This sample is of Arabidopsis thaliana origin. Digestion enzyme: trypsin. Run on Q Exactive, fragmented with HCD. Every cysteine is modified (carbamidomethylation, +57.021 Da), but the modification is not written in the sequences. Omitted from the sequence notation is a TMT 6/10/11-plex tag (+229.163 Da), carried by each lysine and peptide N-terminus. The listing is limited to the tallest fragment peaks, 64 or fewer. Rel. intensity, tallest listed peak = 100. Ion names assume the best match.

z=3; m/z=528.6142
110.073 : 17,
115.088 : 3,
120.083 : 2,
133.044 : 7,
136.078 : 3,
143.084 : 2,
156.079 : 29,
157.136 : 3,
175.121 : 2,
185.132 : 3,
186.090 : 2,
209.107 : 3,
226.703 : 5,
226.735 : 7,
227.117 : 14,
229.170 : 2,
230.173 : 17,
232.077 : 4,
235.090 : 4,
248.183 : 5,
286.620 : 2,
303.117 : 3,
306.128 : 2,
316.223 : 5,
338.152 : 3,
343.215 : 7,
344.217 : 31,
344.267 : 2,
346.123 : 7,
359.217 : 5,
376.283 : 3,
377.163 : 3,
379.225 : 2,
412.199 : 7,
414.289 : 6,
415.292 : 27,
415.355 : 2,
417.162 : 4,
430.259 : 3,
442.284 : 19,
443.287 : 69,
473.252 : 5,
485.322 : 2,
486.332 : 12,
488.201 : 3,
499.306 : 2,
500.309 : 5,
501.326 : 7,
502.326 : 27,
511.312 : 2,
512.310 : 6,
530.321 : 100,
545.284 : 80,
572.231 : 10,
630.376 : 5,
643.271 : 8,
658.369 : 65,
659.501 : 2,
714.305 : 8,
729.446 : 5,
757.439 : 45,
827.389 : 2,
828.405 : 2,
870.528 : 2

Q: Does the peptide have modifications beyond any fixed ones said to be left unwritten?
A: Nope.

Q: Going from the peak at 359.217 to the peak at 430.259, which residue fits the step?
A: Delta = 71.042; match: alanine (A) (residue mass 71.037).

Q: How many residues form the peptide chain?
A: Residues: 13.

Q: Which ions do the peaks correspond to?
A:
Imm-H: 110.073
internal AA-CO: 115.088
Imm-C(cam): 133.044
internal AA: 143.084
y1: 156.079
internal IA-CO: 157.136
internal IA: 185.132
internal GQ: 186.090
y2-H2O: 209.107
y2: 227.117
intact tag: 230.173
internal AC: 232.077
y5++: 286.620
internal AAC: 303.117
y3-NH3: 338.152
internal CGQ: 346.123
b1: 359.217
y4: 412.199
internal ACGQ: 417.162
b2: 430.259
b3: 545.284
y5: 572.231
a4: 630.376
y6: 643.271
b4: 658.369
y7: 714.305
a5: 729.446
b5: 757.439
y8: 827.389
y8 isotope: 828.405
b6: 870.528

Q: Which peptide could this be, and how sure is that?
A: {"EADIVIAACGQAH": 0.99}

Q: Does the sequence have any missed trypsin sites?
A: No, none.

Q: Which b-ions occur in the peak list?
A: b1, b2, b3, b4, b5 and b6.

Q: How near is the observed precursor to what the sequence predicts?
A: The expected m/z is 528.6065, making the error +14.6 ppm.